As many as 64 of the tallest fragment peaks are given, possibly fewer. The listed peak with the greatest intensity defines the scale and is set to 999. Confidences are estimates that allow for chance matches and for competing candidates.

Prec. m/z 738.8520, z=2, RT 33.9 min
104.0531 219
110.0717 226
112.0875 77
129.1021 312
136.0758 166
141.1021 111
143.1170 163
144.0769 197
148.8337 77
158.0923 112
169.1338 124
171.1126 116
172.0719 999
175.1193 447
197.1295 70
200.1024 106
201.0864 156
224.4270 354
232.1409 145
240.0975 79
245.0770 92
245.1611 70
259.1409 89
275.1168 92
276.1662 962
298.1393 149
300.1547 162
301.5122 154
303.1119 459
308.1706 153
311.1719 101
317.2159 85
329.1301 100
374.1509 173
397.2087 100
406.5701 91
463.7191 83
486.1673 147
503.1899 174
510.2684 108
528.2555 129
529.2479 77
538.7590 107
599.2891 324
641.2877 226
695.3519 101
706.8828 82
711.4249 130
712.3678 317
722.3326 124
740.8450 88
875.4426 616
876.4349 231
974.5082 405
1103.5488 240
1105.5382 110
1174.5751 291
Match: [Carbamidomethyl]-GGMAEVYLAHDTR
Match probability: 0.75
Neutral mass: 1475.689 Da
Fragment assignments:
ion	m/z
y1	175.1193
y2	276.1662
y4	528.2555
y5	599.2891
y6	712.3678
y7	875.4426
y8	974.5082
y9	1103.5488
y10	1174.5751
b2	172.0719
b3	303.1119
b4	374.1509
b5	503.1899
y1-NH3	158.0923
y2-NH3	259.1409
y6-NH3	695.3519
a2	144.0769
a3	275.1168
internal AE	201.0864
internal AEV	300.1547
imm. M	104.0531
imm. H	110.0717
imm. R-NH3	112.0875
imm. Y	136.0758

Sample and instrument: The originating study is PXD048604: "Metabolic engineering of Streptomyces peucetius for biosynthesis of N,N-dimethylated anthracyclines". The origin of the sample is Streptomyces peucetius subsp. caesius. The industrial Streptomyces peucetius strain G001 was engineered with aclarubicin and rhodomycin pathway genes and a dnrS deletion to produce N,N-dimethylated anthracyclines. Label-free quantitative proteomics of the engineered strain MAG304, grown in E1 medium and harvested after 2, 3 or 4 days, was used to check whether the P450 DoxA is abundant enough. Peptides were generated by digestion with trypsin. For these measurements the instrument was Q Exactive HF and fragmentation was done by HCD.